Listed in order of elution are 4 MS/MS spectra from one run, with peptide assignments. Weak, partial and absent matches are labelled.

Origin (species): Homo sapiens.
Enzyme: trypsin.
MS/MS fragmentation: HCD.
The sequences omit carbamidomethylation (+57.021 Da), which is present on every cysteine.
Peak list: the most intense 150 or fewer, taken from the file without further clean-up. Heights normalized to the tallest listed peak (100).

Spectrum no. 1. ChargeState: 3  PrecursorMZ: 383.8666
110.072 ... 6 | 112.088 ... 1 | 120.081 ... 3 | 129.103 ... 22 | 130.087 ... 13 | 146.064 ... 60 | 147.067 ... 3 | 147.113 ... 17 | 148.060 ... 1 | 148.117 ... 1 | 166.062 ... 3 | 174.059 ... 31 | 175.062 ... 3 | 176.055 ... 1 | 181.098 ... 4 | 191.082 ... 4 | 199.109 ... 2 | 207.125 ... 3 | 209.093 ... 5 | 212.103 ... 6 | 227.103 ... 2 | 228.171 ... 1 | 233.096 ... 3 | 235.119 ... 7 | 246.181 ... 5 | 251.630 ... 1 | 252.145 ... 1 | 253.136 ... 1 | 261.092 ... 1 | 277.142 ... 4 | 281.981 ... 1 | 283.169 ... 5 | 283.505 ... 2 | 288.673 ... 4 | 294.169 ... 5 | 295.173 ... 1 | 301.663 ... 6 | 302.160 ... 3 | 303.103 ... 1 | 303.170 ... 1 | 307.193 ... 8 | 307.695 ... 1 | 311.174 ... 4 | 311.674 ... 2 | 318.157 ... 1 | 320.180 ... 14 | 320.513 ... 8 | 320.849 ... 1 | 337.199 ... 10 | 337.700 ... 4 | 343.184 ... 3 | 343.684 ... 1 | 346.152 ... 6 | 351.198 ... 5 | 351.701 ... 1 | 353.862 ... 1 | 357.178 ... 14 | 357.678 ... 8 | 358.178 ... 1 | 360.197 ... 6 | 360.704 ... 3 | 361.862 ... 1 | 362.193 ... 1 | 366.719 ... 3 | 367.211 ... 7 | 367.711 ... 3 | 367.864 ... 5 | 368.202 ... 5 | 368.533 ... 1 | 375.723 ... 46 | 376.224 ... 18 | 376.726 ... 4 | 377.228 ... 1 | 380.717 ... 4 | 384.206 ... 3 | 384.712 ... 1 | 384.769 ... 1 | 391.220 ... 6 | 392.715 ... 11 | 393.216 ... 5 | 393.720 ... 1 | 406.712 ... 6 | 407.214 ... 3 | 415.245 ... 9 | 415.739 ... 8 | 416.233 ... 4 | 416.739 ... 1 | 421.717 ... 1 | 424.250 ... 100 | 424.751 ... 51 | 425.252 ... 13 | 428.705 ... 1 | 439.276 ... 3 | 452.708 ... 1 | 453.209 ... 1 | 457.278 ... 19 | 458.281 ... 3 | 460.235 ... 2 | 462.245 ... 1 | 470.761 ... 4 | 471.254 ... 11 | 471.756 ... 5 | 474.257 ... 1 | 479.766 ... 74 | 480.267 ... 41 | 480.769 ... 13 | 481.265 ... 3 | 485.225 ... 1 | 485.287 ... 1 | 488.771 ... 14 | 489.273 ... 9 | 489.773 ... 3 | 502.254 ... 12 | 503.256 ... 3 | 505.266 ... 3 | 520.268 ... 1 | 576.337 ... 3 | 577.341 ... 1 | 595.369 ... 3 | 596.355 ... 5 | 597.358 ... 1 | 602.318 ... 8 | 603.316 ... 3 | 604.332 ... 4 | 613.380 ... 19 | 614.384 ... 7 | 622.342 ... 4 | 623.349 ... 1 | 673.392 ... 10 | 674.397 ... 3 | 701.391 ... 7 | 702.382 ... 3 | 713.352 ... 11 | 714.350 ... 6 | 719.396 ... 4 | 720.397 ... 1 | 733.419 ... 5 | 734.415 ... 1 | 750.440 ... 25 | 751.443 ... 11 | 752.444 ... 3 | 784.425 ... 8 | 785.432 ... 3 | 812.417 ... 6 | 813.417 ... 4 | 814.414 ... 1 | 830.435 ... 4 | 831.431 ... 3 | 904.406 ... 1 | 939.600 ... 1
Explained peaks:
147.113 → y1
246.181 → y2
457.278 → y4
613.380 → y5
307.193 → y5^2
750.440 → y6
375.723 → y6^2
424.250 → y7^2
283.169 → y7^3
488.771 → y8^2
174.059 → b1
303.103 → b2
904.406 → b7
452.708 → b7^2
129.103 → y1-H2O
130.087 → y1-NH3
228.171 → y2-H2O
596.355 → y5-NH3
733.419 → y6-NH3
367.211 → y6-NH3^2
415.739 → y7-NH3^2
479.766 → y8-H2O^2
146.064 → a1
199.109 → int(EP-CO)
207.125 → int(PH-CO)
209.093 → int(EP-H2O)
212.103 → int(PN)
227.103 → int(EP)
235.119 → int(PH)
294.169 → int(HR)
311.174 → int(PNV)
391.220 → int(PHR)
505.266 → int(HRPN)
520.268 → int(EPHR)
602.318 → int(PHRPN)
701.391 → int(PHRPNV)
110.072 → imm. H
112.088 → imm. R-NH3
147.067 → a1 iso1
148.117 → y1 iso1
175.062 → b1 iso1
283.505 → y7^3 iso1
295.173 → int(HR) iso1
307.695 → y5^2 iso1
367.711 → y6-NH3^2 iso1
376.224 → y6^2 iso1
376.726 → y6^2 iso2
377.228 → y6^2 iso3
424.751 → y7^2 iso1
425.252 → y7^2 iso2
453.209 → b7^2 iso1
458.281 → y4 iso1
480.267 → y8-H2O^2 iso1
480.769 → y8-H2O^2 iso2
489.273 → y8^2 iso1
489.773 → y8^2 iso2
597.358 → y5-NH3 iso1
603.316 → int(PHRPN) iso1
614.384 → y5 iso1
751.443 → y6 iso1
752.444 → y6 iso2
Suggested sequence: (+42.01)-MEPHRPNVK
Conf.: 0.99

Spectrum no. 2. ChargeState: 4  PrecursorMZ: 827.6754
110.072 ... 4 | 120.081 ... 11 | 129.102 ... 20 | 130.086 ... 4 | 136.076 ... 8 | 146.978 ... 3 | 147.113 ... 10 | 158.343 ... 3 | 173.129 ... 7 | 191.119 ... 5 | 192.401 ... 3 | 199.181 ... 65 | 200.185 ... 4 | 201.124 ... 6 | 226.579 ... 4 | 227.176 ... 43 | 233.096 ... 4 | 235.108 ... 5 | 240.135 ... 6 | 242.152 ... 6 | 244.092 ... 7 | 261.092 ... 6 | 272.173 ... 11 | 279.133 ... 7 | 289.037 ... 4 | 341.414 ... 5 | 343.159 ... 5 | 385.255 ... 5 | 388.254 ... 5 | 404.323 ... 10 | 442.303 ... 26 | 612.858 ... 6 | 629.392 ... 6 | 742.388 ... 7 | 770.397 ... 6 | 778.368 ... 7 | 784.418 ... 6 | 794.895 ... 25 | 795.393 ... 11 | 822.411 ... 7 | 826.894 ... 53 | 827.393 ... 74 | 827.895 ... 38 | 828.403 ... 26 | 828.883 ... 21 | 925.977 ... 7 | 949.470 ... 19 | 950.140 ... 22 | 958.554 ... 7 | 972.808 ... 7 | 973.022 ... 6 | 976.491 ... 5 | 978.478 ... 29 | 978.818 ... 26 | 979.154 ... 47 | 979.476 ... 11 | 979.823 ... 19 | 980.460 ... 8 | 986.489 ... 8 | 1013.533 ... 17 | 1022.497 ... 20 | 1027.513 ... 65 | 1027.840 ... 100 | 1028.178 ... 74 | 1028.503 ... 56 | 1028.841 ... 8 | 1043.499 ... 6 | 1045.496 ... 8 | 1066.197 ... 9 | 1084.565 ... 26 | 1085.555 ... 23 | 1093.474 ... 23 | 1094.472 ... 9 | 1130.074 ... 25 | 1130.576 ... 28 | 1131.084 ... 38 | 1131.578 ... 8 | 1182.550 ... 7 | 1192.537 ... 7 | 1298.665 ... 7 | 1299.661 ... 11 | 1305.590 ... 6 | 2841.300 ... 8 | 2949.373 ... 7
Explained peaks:
147.113 → y1
388.254 → y3
629.392 → y5
958.554 → y8
1130.074 → y19^2
949.470 → y24^3
1027.513 → y26^3
227.176 → b2
978.478 → b17^2
129.102 → y1-H2O
130.086 → y1-NH3
1022.497 → y17-NH3^2
199.181 → a2
173.129 → int(SI-CO)
201.124 → int(SI)
235.108 → int(FS)
244.092 → int(NE)
110.072 → imm. H
120.081 → imm. F
136.076 → imm. Y
200.185 → a2 iso1
1027.840 → y26^3 iso1
1028.178 → y26^3 iso2
1028.503 → y26^3 iso3
1130.576 → y19^2 iso1
1131.084 → y19^2 iso2
1131.578 → y19^2 iso3
Suggested sequence: LLFSNESEKPTTNSYLMQHQESIIQLQK picked at isotope +1
Conf.: 0.90

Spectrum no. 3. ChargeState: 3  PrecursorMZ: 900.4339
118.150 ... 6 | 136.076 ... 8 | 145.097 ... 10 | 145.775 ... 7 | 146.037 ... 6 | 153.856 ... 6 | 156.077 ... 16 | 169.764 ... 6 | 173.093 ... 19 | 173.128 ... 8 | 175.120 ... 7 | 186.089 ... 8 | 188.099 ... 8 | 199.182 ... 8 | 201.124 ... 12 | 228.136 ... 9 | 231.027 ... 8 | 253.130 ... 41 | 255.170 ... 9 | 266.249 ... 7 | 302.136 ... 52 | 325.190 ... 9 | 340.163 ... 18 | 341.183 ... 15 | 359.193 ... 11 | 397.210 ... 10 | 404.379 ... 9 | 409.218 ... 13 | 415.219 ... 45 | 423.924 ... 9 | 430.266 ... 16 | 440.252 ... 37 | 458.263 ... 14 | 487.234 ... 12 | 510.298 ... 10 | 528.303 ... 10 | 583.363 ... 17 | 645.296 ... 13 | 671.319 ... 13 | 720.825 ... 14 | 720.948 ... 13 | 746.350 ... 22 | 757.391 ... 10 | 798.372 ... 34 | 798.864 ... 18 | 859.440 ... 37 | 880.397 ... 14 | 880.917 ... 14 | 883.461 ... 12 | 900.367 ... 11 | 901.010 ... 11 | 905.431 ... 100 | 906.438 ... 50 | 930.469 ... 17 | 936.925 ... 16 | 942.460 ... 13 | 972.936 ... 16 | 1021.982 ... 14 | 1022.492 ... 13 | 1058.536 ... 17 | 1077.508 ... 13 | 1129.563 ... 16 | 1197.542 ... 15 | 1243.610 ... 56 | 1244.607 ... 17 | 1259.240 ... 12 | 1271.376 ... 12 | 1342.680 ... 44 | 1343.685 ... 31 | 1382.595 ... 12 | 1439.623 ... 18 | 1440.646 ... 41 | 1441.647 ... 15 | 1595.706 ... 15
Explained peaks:
175.120 → y1
409.218 → y3
671.319 → y5
905.431 → y7
1197.542 → y9
1440.646 → y12
720.825 → y12^2
798.864 → y14^2
880.397 → y15^2
972.936 → y17^2
173.093 → b2
302.136 → b3
415.219 → b4
528.303 → b5
1077.508 → y19-H2O^2
397.210 → b4-H2O
510.298 → b5-H2O
145.097 → a2
136.076 → imm. Y
906.438 → y7 iso1
1441.647 → y12 iso1
Suggested sequence: TAELLQVANYGVGGQ(+0.98)YEPHFDFSR
Conf.: 0.55
Alternative assignments: TAELLQVANYGVGGQYEPHFDFSR picked at isotope +1 (0.30); TAELLQ(+0.98)VANYGVGGQYEPHFDFSR (0.10)

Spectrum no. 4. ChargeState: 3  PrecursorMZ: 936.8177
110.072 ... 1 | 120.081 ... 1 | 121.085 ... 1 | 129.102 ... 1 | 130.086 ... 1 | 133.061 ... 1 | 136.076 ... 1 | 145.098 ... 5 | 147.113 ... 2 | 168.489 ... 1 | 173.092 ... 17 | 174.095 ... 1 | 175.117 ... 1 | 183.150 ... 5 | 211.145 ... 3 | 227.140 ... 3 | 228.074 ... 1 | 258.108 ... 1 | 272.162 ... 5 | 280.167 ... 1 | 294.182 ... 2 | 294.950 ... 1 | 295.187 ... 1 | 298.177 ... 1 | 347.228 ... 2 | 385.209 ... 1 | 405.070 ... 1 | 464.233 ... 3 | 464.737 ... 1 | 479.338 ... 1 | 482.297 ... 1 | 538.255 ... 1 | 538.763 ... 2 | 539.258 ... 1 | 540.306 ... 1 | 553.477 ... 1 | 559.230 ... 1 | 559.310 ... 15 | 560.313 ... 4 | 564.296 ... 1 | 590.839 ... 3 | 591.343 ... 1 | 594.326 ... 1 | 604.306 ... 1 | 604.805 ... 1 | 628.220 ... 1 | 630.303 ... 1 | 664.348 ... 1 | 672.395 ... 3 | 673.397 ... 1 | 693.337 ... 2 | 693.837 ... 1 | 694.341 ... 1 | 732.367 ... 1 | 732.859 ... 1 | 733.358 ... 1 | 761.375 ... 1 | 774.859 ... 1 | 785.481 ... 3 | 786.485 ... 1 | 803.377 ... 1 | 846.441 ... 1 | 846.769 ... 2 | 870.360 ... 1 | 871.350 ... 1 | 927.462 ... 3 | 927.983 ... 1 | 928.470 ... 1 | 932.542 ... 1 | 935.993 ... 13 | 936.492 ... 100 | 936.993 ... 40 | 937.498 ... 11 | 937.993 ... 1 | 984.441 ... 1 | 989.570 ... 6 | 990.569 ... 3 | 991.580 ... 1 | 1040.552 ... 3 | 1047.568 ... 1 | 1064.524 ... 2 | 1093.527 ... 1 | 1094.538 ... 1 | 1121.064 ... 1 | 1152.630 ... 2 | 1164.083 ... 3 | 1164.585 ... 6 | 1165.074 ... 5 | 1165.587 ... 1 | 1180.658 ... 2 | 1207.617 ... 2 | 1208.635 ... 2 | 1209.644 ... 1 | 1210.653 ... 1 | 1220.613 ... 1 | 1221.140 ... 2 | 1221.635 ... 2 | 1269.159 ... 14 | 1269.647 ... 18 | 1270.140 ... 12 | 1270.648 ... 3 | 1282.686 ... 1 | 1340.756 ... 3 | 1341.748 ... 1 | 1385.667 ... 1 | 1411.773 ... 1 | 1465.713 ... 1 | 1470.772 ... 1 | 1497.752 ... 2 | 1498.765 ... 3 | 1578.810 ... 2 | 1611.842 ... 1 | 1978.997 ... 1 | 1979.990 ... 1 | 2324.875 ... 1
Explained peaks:
147.113 → y1
347.228 → y3
559.310 → y5
672.395 → y6
785.481 → y7
932.542 → y8
989.570 → y9
1152.630 → y10
1497.752 → y13
1164.083 → y20^2
1220.613 → y21^2
1269.159 → y22^2
173.092 → b2
272.162 → b3
482.297 → b5
129.102 → y1-H2O
130.086 → y1-NH3
145.098 → a2
183.150 → int(PL-CO)
211.145 → int(PL)
280.167 → int(PLS-H2O)
298.177 → int(PLS)
540.306 → int(PLSLE)
110.072 → imm. H
120.081 → imm. F
136.076 → imm. Y
174.095 → b2 iso1
560.313 → y5 iso1
673.397 → y6 iso1
786.485 → y7 iso1
990.569 → y9 iso1
991.580 → y9 iso2
1164.585 → y20^2 iso1
1498.765 → y13 iso1
Suggested sequence: TAVPLSLESYHISEEYGFLLPDSLK
Conf.: 0.99